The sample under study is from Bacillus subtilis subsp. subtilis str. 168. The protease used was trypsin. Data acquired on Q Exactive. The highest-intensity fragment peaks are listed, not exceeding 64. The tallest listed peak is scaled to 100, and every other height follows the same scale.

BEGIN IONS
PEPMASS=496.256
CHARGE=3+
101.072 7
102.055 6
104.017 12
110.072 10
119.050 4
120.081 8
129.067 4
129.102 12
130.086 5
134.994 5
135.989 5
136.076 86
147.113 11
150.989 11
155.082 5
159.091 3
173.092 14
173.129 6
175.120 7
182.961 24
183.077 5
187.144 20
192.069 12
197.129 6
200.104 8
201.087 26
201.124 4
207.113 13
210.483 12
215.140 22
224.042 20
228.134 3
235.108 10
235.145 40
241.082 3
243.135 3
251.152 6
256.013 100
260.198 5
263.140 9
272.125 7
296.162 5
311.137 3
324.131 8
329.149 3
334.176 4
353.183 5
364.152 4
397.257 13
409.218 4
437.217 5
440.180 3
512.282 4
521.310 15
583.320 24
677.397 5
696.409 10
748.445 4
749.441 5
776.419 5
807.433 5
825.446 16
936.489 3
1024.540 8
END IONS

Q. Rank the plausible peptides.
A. VYAEAQEIADHLK
Estimated probability: 99%

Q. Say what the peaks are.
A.
y1	147.113
y2	260.198
y3	397.257
y4	512.282
y5	583.320
y6	696.409
y7	825.446
y9	1024.540
b2	263.140
b3	334.176
y1-H2O	129.102
y1-NH3	130.086
y7-H2O	807.433
y8-NH3	936.489
a2	235.145
int(AEA)	272.125
int(ADH)	324.131
int(YAE)	364.152
int(IADH)	437.217
Imm-Q	101.072
Imm-E	102.055
Imm-H	110.072
Imm-Y	136.076

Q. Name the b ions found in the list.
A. b2 and b3.

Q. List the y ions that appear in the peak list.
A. y1, y2, y3, y4, y5, y6, y7 and y9.

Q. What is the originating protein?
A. Cell division protein SepF (sepF, O31728), residues 71 to 83.